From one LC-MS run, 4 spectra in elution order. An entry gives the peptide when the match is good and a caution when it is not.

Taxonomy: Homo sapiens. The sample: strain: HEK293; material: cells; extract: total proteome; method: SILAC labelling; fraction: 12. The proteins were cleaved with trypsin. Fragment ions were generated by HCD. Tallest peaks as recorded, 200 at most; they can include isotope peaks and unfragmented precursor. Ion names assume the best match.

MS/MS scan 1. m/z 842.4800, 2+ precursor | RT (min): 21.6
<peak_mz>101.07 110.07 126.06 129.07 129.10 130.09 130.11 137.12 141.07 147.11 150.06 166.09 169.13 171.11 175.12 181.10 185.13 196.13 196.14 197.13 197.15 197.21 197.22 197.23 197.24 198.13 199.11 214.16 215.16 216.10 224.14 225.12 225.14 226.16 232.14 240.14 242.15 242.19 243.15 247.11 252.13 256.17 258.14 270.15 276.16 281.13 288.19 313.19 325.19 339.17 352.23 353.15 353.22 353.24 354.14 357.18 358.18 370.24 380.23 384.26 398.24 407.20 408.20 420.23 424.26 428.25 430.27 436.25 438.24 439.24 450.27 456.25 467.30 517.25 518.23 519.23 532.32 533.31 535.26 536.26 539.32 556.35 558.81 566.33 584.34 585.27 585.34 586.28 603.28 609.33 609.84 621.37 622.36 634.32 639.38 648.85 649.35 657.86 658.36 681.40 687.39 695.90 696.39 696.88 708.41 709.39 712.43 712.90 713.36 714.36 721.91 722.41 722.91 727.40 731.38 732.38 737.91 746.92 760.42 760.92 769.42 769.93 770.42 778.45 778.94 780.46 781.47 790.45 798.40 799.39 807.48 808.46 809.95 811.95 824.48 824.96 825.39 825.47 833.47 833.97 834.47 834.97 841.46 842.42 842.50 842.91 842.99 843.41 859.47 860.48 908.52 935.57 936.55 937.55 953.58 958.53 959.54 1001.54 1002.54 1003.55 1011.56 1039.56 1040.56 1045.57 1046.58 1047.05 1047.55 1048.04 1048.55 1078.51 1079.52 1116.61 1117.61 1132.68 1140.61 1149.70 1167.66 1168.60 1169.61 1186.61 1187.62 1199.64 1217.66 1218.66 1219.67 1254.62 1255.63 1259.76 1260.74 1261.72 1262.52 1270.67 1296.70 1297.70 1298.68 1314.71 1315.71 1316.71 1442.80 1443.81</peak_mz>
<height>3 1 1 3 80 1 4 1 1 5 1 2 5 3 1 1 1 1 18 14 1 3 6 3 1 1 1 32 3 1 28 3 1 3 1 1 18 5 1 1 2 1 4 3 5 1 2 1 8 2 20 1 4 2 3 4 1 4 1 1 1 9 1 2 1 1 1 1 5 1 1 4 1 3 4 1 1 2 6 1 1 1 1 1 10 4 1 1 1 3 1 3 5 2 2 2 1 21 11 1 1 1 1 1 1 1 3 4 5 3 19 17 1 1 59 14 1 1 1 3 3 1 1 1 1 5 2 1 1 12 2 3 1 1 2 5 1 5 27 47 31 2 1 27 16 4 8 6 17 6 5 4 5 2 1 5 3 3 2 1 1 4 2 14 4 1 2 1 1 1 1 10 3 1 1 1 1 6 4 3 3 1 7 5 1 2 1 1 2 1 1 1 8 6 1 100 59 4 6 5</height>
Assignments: 101.07 a1, 129.10 y1-H2O, 130.09 y1-NH3, 130.11 y1-H2O M+1, 147.11 y1, 169.13 PV-CO internal, 171.11 PT-CO internal, 181.10 PT-H2O internal, 197.13 PV internal, 199.11 PT internal, 214.16 a2, 215.16 a2 M+1, 224.14 b2-H2O, 225.12 b2-NH3, 225.14 b2-H2O M+1, 226.16 KP internal, 242.15 b2, 242.19 LK internal, 243.15 b2 M+1, 252.13 PTA-H2O internal, 258.14 y2-H2O, 270.15 PTA internal, 276.16 y2, 325.19 PVQ internal, 352.23 b3-H2O, 353.22 b3-NH3, 353.24 b3-H2O M+1, 357.18 PTAS internal, 358.18 PTAS internal M+1, 370.24 b3, 398.24 KPTA internal, 407.20 y3, 408.20 y3 M+1, 450.27 b4-NH3, 467.30 b4, 517.25 y4-H2O, 518.23 y4-NH3, 519.23 y4-NH3 M+1, 535.26 y4, 536.26 y4 M+1, 558.81 y10^2, 584.34 PTASVK internal, 585.27 PVQME internal, 585.34 PTASVK internal M+1, 586.28 PVQME internal M+1, 609.33 y11^2, 609.84 y11^2 M+1, 621.37 b6-H2O, 622.36 b6-NH3, 634.32 y5, 639.38 b6, 648.85 y12-H2O^2, 649.35 y12-H2O^2 M+1, 657.86 y12^2, 658.36 y12^2 M+1, 695.90 b13-H2O^2, 696.39 b13-NH3^2, 708.41 b7-H2O, 709.39 b7-NH3, 712.90 y13-H2O^2, 721.91 y13^2, 722.41 y13^2 M+1, 722.91 y13^2 M+2, 731.38 y6, 732.38 y6 M+1, 760.42 b14-H2O^2, 769.42 b14^2, 769.93 b14^2 M+1, 778.45 y14^2, 778.94 y14^2 M+1, 807.48 b8-H2O, 808.46 b8-NH3, 833.47 prec-H2O^2, 833.97 prec-NH3^2, 834.47 prec-NH3^2 M+1, 834.97 prec-NH3^2 M+2, 859.47 y7, 860.48 y7 M+1, 935.57 b9-H2O, 936.55 b9-NH3, 937.55 b9-NH3 M+1, 953.58 b9, 958.53 y8, 959.54 y8 M+1, 1045.57 y9, 1046.58 y9 M+1, 1116.61 y10, 1117.61 y10 M+1, 1132.68 b11-NH3, 1149.70 b11, 1199.64 y11-H2O, 1217.66 y11, 1218.66 y11 M+1, 1219.67 y11 M+2, 1259.76 b12-H2O, 1260.74 b12-NH3, 1296.70 y12-H2O, 1297.70 y12-H2O M+1, 1314.71 y12, 1315.71 y12 M+1, 1316.71 y12 M+2, 1442.80 y13, 1443.81 y13 M+1
Sequence: QLKPTASVKPVQMEK
Estimated confidence: high
Close rivals: none close
Modified residues: none
Backbone bonds with an ion: 14 of 14
Protein: G2/mitotic-specific cyclin-B2 (CCNB2, O95067)

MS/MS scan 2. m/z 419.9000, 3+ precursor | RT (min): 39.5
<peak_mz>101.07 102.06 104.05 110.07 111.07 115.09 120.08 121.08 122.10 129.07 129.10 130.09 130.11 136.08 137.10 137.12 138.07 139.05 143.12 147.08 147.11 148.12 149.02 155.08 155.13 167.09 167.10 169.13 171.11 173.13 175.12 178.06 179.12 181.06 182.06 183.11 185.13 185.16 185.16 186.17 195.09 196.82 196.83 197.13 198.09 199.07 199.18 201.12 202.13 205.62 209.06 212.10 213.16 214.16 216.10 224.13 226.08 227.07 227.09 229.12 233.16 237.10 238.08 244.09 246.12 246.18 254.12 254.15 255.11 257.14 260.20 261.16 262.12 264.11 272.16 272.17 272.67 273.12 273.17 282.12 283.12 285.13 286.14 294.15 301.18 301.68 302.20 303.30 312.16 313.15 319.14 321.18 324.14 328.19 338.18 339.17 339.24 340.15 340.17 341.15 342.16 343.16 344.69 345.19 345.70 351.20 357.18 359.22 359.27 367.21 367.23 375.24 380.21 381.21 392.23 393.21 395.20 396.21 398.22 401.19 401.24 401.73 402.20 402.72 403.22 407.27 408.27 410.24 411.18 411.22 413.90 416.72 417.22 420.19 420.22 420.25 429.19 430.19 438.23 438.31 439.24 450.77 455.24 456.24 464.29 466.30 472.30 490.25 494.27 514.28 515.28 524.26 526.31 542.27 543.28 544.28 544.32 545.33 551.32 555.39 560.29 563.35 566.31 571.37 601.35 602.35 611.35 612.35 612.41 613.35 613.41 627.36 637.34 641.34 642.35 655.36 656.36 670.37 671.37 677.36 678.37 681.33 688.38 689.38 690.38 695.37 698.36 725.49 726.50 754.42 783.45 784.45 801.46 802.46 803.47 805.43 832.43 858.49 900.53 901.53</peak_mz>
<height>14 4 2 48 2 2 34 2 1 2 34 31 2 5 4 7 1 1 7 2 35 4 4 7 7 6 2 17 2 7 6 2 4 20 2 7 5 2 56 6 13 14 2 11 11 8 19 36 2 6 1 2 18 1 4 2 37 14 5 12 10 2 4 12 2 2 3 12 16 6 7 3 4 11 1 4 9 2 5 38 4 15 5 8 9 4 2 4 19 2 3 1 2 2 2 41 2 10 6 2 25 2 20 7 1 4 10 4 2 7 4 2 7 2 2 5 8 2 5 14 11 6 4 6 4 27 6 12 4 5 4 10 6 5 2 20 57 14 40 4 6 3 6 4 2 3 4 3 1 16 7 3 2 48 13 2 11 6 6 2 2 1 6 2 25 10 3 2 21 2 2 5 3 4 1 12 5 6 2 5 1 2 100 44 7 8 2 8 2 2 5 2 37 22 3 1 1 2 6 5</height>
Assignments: 101.07 a1, 110.07 imm(H), 111.07 imm(H) M+1, 120.08 imm(F), 121.08 imm(F) M+1, 129.10 y1-H2O, 130.09 y1-NH3, 130.11 y1-H2O M+1, 147.11 y1, 148.12 y1 M+1, 167.09 GH-CO internal, 173.13 LS-CO internal, 183.11 LS-H2O internal, 185.16 IV-CO internal, 186.17 IV-CO internal M+1, 195.09 GH internal, 201.12 LS internal, 202.13 LS internal M+1, 213.16 IV internal, 214.16 IV internal M+1, 216.10 a2, 226.08 b2-H2O, 227.07 b2-NH3, 227.09 b2-H2O M+1, 229.12 DI internal, 233.16 FI-CO internal, 244.09 b2, 257.14 HF-CO internal, 260.20 y2, 261.16 FI internal, 264.11 SGH-H2O internal, 272.67 y4^2, 273.17 y4^2 M+1, 282.12 SGH internal, 283.12 SGH internal M+1, 285.13 HF internal, 286.14 HF internal M+1, 301.18 y5^2, 301.68 y5^2 M+1, 328.19 DIV internal, 339.17 b3-H2O, 340.15 b3-NH3, 340.17 b3-H2O M+1, 341.15 b3-NH3 M+1, 342.16 GHF internal, 343.16 GHF internal M+1, 344.69 y6^2, 345.19 y6^2 M+1, 345.70 y6^2 M+2, 357.18 b3, 392.23 y7-H2O^2, 395.20 LSGH internal, 396.21 LSGH internal M+1, 398.22 HFI internal, 401.24 y7^2, 401.73 y7^2 M+1, 407.27 y3, 408.27 y3 M+1, 416.72 b8-H2O^2, 417.22 b8-H2O^2 M+1, 429.19 SGHF internal, 430.19 SGHF internal M+1, 438.23 b4-H2O, 439.24 b4-H2O M+1, 450.77 y8^2, 455.24 GHFI internal, 490.25 b9-H2O^2, 544.32 y4, 545.33 y4 M+1, 551.32 b5-H2O, 601.35 y5, 602.35 y5 M+1, 670.37 y6-H2O, 671.37 y6-H2O M+1, 688.38 y6, 689.38 y6 M+1, 690.38 y6 M+2, 695.37 b7-H2O, 783.45 y7-H2O, 784.45 y7-H2O M+1, 801.46 y7, 802.46 y7 M+1, 803.47 y7 M+2, 832.43 b8-H2O, 900.53 y8, 901.53 y8 M+1
Sequence: QDIVLSGHFIK via the M+1 peak
Estimated confidence: fairly high
Close rivals: none close
Modified residues: none
Backbone bonds with an ion: 9 of 10
Protein: Kinesin-like protein KIF1A (KIF1A, Q12756)

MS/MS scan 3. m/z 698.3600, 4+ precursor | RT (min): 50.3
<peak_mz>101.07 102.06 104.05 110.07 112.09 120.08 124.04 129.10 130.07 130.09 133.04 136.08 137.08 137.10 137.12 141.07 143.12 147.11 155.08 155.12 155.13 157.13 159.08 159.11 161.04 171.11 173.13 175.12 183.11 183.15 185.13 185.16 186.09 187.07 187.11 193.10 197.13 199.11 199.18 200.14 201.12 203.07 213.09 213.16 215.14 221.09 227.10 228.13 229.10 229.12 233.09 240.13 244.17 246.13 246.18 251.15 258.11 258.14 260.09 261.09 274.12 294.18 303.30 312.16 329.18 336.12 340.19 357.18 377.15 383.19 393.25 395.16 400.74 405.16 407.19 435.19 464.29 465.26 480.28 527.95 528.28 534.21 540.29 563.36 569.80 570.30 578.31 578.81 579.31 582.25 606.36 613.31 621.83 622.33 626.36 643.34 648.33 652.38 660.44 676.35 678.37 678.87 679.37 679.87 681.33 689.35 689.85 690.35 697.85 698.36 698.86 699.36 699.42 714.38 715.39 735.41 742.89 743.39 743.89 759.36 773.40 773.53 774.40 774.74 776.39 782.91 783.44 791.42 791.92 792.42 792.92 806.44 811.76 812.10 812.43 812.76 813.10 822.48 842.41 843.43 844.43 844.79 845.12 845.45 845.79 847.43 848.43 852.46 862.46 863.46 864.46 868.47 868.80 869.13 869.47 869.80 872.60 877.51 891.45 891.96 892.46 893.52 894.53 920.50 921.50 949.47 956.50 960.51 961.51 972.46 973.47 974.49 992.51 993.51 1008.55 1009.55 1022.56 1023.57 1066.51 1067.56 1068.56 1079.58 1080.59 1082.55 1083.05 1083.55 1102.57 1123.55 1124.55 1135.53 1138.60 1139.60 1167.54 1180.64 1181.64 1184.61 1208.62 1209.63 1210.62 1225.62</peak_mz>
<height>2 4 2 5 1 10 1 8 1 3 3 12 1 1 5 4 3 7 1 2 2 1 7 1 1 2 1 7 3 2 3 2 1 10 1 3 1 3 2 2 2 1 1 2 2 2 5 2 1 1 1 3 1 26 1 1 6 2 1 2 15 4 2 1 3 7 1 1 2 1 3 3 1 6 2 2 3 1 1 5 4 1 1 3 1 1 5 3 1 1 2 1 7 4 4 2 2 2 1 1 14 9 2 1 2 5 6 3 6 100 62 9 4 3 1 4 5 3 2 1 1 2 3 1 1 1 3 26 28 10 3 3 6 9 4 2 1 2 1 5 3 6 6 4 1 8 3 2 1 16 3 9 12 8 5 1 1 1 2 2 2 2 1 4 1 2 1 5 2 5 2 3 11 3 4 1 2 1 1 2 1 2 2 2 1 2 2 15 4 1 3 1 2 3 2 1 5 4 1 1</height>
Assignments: 101.07 imm(Q), 102.06 imm(E), 112.09 imm(R-NH3), 159.08 a2, 175.12 y1, 187.07 b2, 258.11 b3, 329.18 a4, 340.19 PEL internal, 357.18 b4, 383.19 PGLD internal, 400.74 y6^2, 465.26 y7^2, 527.95 y13^3, 528.28 y13^3 M+1, 540.29 b11^2, 569.80 y9-NH3^2, 570.30 y9-NH3^2 M+1, 578.31 y9^2, 578.81 y9^2 M+1, 579.31 y9^2 M+2, 613.31 y10-NH3^2, 621.83 y10^2, 622.33 y10^2 M+1, 626.36 b6, 678.37 y11^2, 678.87 y11^2 M+1, 679.37 y11^2 M+2, 679.87 y11^2 M+3, 742.89 y12^2, 743.39 y12^2 M+1, 743.89 y12^2 M+2, 774.40 b15^2, 782.91 y13-NH3^2, 783.44 y6-NH3, 791.42 y13^2, 791.92 y13^2 M+1, 792.42 y13^2 M+2, 792.92 y13^2 M+3, 811.76 y21^3, 812.10 y21^3 M+1, 812.43 y21^3 M+2, 812.76 y21^3 M+3, 844.79 y22^3, 845.12 y22^3 M+1, 845.45 y22^3 M+2, 845.79 y22^3 M+3, 847.43 y14-NH3^2, 868.47 y23^3, 868.80 y23^3 M+1, 869.13 y23^3 M+2, 869.47 y23^3 M+3, 891.45 y15^2, 891.96 y15^2 M+1, 892.46 y15^2 M+2, 893.52 b9, 894.53 b9 M+1, 1008.55 b10, 1009.55 b10 M+1, 1079.58 b11, 1080.59 b11 M+1, 1082.55 y19^2, 1083.05 y19^2 M+1, 1083.55 y19^2 M+2, 1138.60 y9-NH3, 1139.60 y9-NH3 M+1, 1180.64 a12, 1181.64 a12 M+1, 1208.62 b12, 1209.63 b12 M+1, 1210.62 b12 M+2, 1225.62 y10-NH3
Sequence: GEAVLRPGLDAEPELSPEEQRVLER via the M+1 peak
Estimated confidence: fairly high
Close rivals: none close
Modified residues: none
Backbone bonds with an ion: 15 of 24
Protein: Protein cholesin (CHLSN, Q9BRJ6)

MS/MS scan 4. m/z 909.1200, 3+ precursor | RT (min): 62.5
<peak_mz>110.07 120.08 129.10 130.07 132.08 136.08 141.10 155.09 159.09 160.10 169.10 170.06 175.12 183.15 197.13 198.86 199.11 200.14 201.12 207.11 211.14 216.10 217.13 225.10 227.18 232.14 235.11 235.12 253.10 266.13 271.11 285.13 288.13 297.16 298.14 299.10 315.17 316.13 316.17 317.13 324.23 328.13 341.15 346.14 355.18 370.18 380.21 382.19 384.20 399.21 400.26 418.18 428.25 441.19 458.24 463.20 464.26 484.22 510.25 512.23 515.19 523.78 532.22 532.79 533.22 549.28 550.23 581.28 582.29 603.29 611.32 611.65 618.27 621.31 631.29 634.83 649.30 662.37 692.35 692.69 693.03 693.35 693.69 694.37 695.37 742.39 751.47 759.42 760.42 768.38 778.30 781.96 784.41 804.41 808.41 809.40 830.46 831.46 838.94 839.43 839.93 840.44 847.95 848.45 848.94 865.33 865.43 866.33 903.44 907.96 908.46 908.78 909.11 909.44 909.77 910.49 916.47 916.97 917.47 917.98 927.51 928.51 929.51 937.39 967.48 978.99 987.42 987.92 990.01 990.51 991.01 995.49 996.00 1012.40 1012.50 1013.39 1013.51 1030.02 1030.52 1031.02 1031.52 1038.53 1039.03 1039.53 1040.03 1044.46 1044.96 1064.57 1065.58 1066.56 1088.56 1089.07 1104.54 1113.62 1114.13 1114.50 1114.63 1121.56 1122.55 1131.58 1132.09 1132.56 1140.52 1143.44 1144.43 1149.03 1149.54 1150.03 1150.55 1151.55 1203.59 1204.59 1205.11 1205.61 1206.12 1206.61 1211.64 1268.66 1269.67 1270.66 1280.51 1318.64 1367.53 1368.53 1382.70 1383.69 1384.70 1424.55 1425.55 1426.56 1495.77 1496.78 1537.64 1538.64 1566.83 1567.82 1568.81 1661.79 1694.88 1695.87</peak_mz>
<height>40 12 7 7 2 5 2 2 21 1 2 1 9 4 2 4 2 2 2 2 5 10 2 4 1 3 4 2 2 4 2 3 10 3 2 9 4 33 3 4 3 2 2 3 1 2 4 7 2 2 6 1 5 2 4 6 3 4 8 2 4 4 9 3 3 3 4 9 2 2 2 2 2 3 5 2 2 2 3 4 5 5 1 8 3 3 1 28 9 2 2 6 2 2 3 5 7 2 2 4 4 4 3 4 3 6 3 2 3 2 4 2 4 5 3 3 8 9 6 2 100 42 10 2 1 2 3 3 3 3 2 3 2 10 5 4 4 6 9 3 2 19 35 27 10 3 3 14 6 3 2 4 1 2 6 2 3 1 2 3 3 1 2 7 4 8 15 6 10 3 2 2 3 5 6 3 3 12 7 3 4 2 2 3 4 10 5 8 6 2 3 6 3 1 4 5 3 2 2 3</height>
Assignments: 110.07 imm(H), 120.08 imm(F), 141.10 PA-CO internal, 159.09 imm(W), 160.10 imm(W) M+1, 169.10 PA internal, 175.12 y1, 183.15 PL-CO internal, 197.13 VP internal, 207.11 FS-CO internal, 211.14 PL internal, 235.11 FS internal, 235.12 HP internal, 266.13 HQ internal, 285.13 FH internal, 288.13 a2, 316.13 b2, 317.13 b2 M+1, 380.21 y6^2, 382.19 PFH internal, 463.20 b3, 464.26 y8^2, 510.25 PFHQ internal, 523.78 y9-H2O^2, 532.22 b4-H2O, 532.79 y9^2, 533.22 b4-H2O M+1, 549.28 y4, 550.23 b4, 581.28 PFHQA internal, 582.29 PFHQA internal M+1, 621.31 a5, 631.29 b5-H2O, 634.83 y11^2, 649.30 b5, 662.37 y5, 694.37 PFHQAL internal, 695.37 PFHQAL internal M+1, 742.39 y6-NH3, 759.42 y6, 760.42 y6 M+1, 830.46 y7, 831.46 y7 M+1, 838.94 y15-H2O^2, 839.43 y15-NH3^2, 839.93 y15-NH3^2 M+1, 840.44 y15-NH3^2 M+2, 847.95 y15^2, 848.45 y15^2 M+1, 848.94 y15^2 M+2, 916.47 y16^2, 916.97 y16^2 M+1, 917.47 y16^2 M+2, 917.98 y16^2 M+3, 927.51 y8, 928.51 y8 M+1, 929.51 y8 M+2, 990.01 y17^2, 990.51 y17^2 M+1, 991.01 y17^2 M+2, 1030.02 y18-NH3^2, 1030.52 y18-NH3^2 M+1, 1031.02 y18-NH3^2 M+2, 1031.52 y18-NH3^2 M+3, 1038.53 y18^2, 1039.03 y18^2 M+1, 1039.53 y18^2 M+2, 1040.03 y18^2 M+3, 1064.57 y9, 1065.58 y9 M+1, 1131.58 y20^2, 1132.09 y20^2 M+1, 1140.52 b9-H2O, 1205.11 y21^2, 1205.61 y21^2 M+1, 1206.12 y21^2 M+2, 1211.64 y10, 1268.66 y11, 1269.67 y11 M+1, 1382.70 y12, 1383.69 y12 M+1, 1384.70 y12 M+2, 1566.83 y14, 1694.88 y15, 1695.87 y15 M+1
Sequence: WEFSVPFHQALNGFHPAPLC[Carbamidomethyl]TIR via the M+1 peak
Estimated confidence: medium
Close rivals: WEFSVPFHQALN[Deamidated]GFHPAPLC[Carbamidomethyl]TIR - very low
Deamidation and a 13C precursor both add about 1 Da.
Protein: Damage-control phosphatase ARMT1 (ARMT1, Q9H993)